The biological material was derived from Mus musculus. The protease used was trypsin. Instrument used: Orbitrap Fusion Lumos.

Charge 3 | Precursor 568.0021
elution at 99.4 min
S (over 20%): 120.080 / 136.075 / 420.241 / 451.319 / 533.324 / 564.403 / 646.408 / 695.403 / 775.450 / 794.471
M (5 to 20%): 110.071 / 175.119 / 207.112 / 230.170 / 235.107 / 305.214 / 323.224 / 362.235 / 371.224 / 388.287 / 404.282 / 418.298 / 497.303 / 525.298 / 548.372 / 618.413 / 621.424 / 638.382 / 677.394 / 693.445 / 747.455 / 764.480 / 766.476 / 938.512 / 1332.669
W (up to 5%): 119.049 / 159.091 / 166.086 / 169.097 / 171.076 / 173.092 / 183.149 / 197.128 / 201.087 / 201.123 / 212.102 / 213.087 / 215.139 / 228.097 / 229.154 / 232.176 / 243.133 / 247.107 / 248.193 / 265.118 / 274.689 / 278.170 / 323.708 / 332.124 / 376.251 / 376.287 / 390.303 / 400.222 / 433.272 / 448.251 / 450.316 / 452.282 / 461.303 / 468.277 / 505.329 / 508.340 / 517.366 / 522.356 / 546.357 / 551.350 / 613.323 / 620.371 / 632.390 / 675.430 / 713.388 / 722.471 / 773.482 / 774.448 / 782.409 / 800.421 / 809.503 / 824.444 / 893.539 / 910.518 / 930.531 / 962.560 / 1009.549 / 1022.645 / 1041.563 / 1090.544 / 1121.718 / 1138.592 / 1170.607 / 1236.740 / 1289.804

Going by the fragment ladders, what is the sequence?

For precursor m/z 568.0021 and charge 3+: neutral mass 1700.984 Da.

y series from the C-terminal end, starting value H2O + H+ (19.018):
y1 451.319: +432.301 = K(+304.21)
y2 564.403: +113.084 = L/I
y3 693.445: +129.042 = E
y4 764.480: +71.035 = A
Spacing between the final y ion and MH+: 937.51 = a gap that this step does not resolve

b-ion series, N-terminus onward, starting at 1.007 (a proton):
b1 420.241: +419.234 = D with the terminal +304.21
b2 533.324: +113.083 = L/I
b3 646.408: +113.084 = L/I
b4 775.450: +129.042 = E
b5 938.512: +163.062 = Y
b6 1009.549: +71.037 = A
b7 1138.592: +129.043 = E
What remains between the final b ion and the whole peptide (MH+, less water)? 545.39 = a mass that would fit K(+304.21) + L/I

The peptide assignment is (tmtpro)-DIIEYAELK(tmtpro), for which the calculated mass is 1700.985 Da. These steps cannot tell L from I.

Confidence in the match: secure, 99%
Marked peaks: [(136.08, "imm. Y"), (173.09, "int. AE-CO"), (201.09, "int. AE"), (207.11, "int. YA-CO"), (215.14, "int. IE-CO"), (235.11, "int. YA"), (243.13, "int. IE"), (305.21, "whole tag"), (420.24, "b1"), (451.32, "y1"), (505.33, "a2"), (533.32, "b2"), (564.40, "y2"), (618.41, "a3"), (646.41, "b3"), (675.43, "y3-H2O"), (693.45, "y3"), (747.46, "y4-NH3"), (764.48, "y4"), (775.45, "b4"), (910.52, "y5-NH3"), (938.51, "b5"), (1009.55, "b6"), (1138.59, "b7")]